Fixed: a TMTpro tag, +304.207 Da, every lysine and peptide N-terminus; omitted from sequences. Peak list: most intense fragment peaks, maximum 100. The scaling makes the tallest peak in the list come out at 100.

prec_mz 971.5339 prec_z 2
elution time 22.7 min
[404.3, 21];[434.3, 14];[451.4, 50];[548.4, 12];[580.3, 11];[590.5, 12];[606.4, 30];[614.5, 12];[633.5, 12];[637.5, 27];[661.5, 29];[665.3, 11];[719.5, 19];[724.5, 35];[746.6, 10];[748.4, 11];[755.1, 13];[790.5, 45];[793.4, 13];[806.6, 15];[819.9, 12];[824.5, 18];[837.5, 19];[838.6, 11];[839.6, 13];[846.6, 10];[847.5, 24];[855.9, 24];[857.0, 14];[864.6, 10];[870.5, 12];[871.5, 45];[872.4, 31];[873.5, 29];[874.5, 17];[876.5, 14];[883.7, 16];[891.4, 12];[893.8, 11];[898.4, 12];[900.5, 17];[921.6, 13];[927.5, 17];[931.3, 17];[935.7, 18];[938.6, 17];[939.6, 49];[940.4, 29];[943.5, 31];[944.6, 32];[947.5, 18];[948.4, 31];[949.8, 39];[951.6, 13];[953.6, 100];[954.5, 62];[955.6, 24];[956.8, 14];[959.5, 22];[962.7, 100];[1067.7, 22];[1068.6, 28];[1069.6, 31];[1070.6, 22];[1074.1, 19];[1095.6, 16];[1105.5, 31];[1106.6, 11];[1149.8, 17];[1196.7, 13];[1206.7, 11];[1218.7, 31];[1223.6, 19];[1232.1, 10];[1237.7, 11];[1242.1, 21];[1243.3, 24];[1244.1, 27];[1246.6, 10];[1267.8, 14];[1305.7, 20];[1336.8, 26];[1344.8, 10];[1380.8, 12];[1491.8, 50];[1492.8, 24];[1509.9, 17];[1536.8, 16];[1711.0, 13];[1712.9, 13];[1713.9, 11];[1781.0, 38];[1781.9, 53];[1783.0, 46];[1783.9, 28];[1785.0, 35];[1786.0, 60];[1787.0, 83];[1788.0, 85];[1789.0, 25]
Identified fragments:
y1 +K	451.4
y3 +GE	637.5
y4 +S	724.5
y5 +L	837.5
y7 +EE	1095.6
y7²⁺	548.4
y8 +Q	1223.6
y9 +L	1336.8
y11 +AE	1536.8
b3 +TAE	606.4
b4 +L	719.5
b5 +Q	847.5
b7 +EE	1105.5
b8 +L	1218.7
b9 +S	1305.7
b11 +GE	1491.8
y8-NH3	1206.7
b6-NH3	959.5
b10-H2O	1344.8
p-H2O²⁺	962.7
y5+i	838.6
b7+i	1106.6
b11+i	1492.8
Ranking: {"TAELQEELSGEK": "99%"}
Modifications: only the fixed ones | Calculated mass: 1941.0552 Da | Precursor mass error: -1.0 ppm | Cleavages seen: 8 of 11 | From protein: Centromere protein F (CENPF, P49454) | Neutral mass: 1941.053 Da | Stretches of unproven order: A2-E3, G10-E11

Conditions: The sample originates from Homo sapiens. HEK293T cells were subjected to Torin1 treatment or withdrawal of single amino acids, and newly synthesized proteins were labelled with azidohomoalanine, enriched on streptavidin and quantified by TMTpro 16plex. Recorded for this sample: strain: HEK293T; material: cultured cells; extract: AHA-labelled newly synthesized proteins, streptavidin enrichment. Enzyme: trypsin. Precursors were fragmented using CID; instrument: Orbitrap Fusion Lumos. Fragment tolerance: 0.5 m/z.